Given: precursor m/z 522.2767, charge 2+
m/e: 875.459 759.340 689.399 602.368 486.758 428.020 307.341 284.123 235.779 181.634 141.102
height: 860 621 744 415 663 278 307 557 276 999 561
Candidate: APDASTALAAR
Confidence: almost certain, 99%
Other contenders: n/a
Modifications: none
Molecular formula: C43H74N14O16
Error: -1.8 ppm
Share of listed intensity explained: 61%
Backbone bonds with an ion: 5 of 10
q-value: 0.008
Measured neutral mass: 1042.539 Da
Peak assignments: 602.368 -> y6; 689.399 -> y7; 875.459 -> y9; 486.758 -> y10²⁺; 284.123 -> b3; 141.102 -> a2

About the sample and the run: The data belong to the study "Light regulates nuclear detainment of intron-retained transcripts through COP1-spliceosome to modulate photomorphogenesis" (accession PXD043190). This one is from Arabidopsis thaliana. Recorded for this sample: genotype: DCS1 overexpression (YFP tag); treatment: immunoprecipitation bait DCS1 (YFP tag). Proteins were proteolysed with trypsin. Instrument: Orbitrap Fusion (fragmentation by HCD).